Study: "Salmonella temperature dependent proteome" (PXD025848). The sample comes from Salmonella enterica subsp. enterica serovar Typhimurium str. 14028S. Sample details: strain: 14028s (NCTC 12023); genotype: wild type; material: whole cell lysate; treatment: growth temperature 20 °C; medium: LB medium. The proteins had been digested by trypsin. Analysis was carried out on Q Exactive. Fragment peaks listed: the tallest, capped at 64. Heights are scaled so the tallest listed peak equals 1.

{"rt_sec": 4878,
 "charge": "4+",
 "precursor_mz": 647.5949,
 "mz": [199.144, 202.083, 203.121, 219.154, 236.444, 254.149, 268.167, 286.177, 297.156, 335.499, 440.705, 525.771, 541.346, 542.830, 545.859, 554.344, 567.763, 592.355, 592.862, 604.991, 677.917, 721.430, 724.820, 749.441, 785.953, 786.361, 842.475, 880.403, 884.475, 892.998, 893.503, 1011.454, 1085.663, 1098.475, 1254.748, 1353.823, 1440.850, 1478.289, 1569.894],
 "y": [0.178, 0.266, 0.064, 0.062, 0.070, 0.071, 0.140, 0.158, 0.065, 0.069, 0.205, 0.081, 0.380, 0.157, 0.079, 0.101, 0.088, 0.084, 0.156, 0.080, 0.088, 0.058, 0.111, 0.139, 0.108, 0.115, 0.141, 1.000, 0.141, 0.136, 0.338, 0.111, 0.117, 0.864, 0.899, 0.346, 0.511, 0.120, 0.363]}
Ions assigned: {"541.346": "y5", "542.830": "y10 2+", "592.355": "y11 2+ +V", "1254.748": "y12 +A", "1353.823": "y13 +V", "1440.850": "y14 +S", "1569.894": "y15 +E", "842.475": "y16 2+ +N", "892.998": "y17 2+ +T", "202.083": "b2 +SN", "884.475": "y17-NH3 2+", "297.156": "b3-H2O"}
Possible peptides:
- SNLTNC(+57.02)ITNESVAVTADKKPVIGR (90%)
Modified residues: carbamidomethylation on C6
Chemical formula: C108H187N33O38S
Monoisotopic mass: 2586.3435 Da
Mass error: +2.7 ppm
Backbone bonds with an ion: 10 of 23
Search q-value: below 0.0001
Stretches of unproven order: S1-N2, L3-I7, T15-K19, P20-R24